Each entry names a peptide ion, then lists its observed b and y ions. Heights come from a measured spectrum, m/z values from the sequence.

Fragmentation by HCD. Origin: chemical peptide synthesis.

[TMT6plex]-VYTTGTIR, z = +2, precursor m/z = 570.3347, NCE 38
175.119 100 [y1]
288.203 9 [y2]
329.239 55 [b1]
446.272 8 [y4]
492.302 20 [b2]
547.320 9 [y5]
593.350 20 [b3]
648.367 16 [y6]
694.397 15 [b4]
751.419 30 [b5]
811.431 50 [y7]
852.466 43 [b6]
965.551 11 [b7]

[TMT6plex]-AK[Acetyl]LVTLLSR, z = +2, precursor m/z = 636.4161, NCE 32
175.119 100 [y1]
262.151 16 [y2]
301.207 55 [b1]
342.236 10 [b4(2+)]
375.235 9 [y3]
392.760 42 [b5(2+)]
471.313 58 [b2]
488.319 10 [y4]
584.397 49 [b3]
589.367 28 [y5]
683.465 59 [b4]
688.435 33 [y6]
784.513 69 [b5]
801.519 39 [y7]
897.597 63 [b6]
971.625 47 [y8]
1010.681 32 [b7]
1097.713 25 [b8]

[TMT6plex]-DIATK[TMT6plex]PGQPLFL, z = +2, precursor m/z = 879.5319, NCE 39
279.170 17 [y2]
345.197 54 [b1]
458.281 22 [b2]
489.307 10 [y4]
529.318 20 [b3]
542.842 3 [b6(2+)]
571.353 23 [b7(2+)]
630.366 15 [b4]
635.382 100 [b8(2+)]
683.908 13 [b9(2+)]
740.450 20 [b10(2+)]
771.440 4 [y7]
813.985 4 [b11(2+)]
987.624 11 [b5]
1141.698 2 [b7]
1229.745 1 [y9]
1269.757 4 [b8]

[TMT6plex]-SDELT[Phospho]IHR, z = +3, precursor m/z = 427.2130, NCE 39
156.593 6 [y2(2+)]
175.119 100 [y1]
213.135 1 [y3(2+)]
312.178 46 [y2]
317.202 14 [b1]
425.262 21 [y3]
432.229 94 [b2]
561.272 73 [b3]
674.356 8 [b4]

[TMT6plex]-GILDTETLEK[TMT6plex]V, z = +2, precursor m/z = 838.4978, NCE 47
287.192 100 [b1]
400.276 56 [b2]
475.344 23 [y2]
513.360 21 [b3]
604.387 8 [y3]
628.387 67 [b4]
717.471 6 [y4]
729.434 7 [b5]
818.518 5 [y5]
858.477 15 [b6]
959.525 9 [b7]

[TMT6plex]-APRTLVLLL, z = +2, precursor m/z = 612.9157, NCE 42
132.102 13 [y1]
245.186 33 [y2]
301.207 34 [b1]
328.208 17 [b4(2+)]
384.750 43 [b5(2+)]
434.284 73 [b6(2+)]
490.826 100 [b7(2+)]
547.368 31 [b8(2+)]
554.361 4 [b3]
768.493 11 [b5]
867.561 33 [b6]
924.624 20 [y8]
980.645 31 [b7]

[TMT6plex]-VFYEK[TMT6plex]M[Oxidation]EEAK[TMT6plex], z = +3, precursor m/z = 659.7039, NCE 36
329.239 100 [b1]
376.276 36 [y1]
447.313 53 [y2]
476.307 45 [b2]
563.339 34 [b5(2+)]
576.355 41 [y3]
605.349 22 [y6(2+)]
636.857 4 [b6(2+)]
639.370 26 [b3]
669.871 23 [y7(2+)]
701.378 9 [b7(2+)]
705.398 35 [y4]
751.402 11 [y8(2+)]
765.899 11 [b8(2+)]
768.413 39 [b4]
801.418 8 [b9(2+)]
824.936 31 [y9(2+)]
852.433 5 [y5]
1125.671 3 [b5]
1338.734 1 [y7]

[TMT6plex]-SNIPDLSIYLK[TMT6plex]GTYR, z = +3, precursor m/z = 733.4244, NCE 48
175.119 31 [y1]
317.202 45 [b1]
338.182 7 [y2]
431.245 100 [b2]
439.230 2 [y3]
496.251 7 [y4]
544.329 36 [b3]
565.332 1 [y7(2+)]
756.409 26 [b5]
853.509 2 [y5]
869.493 2 [b6]
956.525 4 [b7]
966.593 1 [y6]
1069.609 2 [b8]
1129.657 2 [y7]

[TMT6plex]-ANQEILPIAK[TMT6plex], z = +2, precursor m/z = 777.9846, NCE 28
301.207 21 [b1]
376.276 31 [y1]
415.250 14 [b2]
447.313 28 [y2]
543.309 13 [b3]
560.397 3 [y3]
657.450 100 [y4]
672.351 37 [b4]
770.534 34 [y5]
785.435 42 [b5]
883.618 14 [y6]
898.520 58 [b6]
995.572 1 [b7]
1012.660 6 [y7]
1108.656 8 [b8]
1140.719 3 [y8]
1179.693 6 [b9]
1254.762 7 [y9]

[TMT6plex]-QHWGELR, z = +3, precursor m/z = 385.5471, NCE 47
175.119 65 [y1]
248.147 2 [b2(2+)]
288.203 54 [y2]
358.229 100 [b1]
369.698 1 [b4(2+)]
417.246 2 [y3]
474.267 23 [y4]
495.288 10 [b2]
660.346 4 [y5]

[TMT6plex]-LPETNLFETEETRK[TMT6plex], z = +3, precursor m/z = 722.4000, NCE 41
266.692 2 [y2(2+)]
317.216 25 [y3(2+)]
343.254 100 [b1]
376.276 57 [y1]
381.737 10 [y4(2+)]
440.307 2 [b2]
446.258 3 [y5(2+)]
496.782 21 [y6(2+)]
532.377 3 [y2]
561.304 3 [y7(2+)]
569.350 28 [b3]
633.424 17 [y3]
634.838 11 [y8(2+)]
670.397 15 [b4]
691.380 6 [y9(2+)]
748.401 7 [y10(2+)]
762.467 10 [y4]
784.440 58 [b5]
798.925 17 [y11(2+)]
863.446 10 [y12(2+)]
891.510 7 [y5]
895.462 2 [b13(2+)]
897.524 18 [b6]
911.973 46 [y13(2+)]
992.557 22 [y6]
1044.593 4 [b7]
1121.600 21 [y7]
1173.635 4 [b8]
1268.668 29 [y8]
1381.752 8 [y9]
1495.795 7 [y10]
1596.843 7 [y11]
1725.886 3 [y12]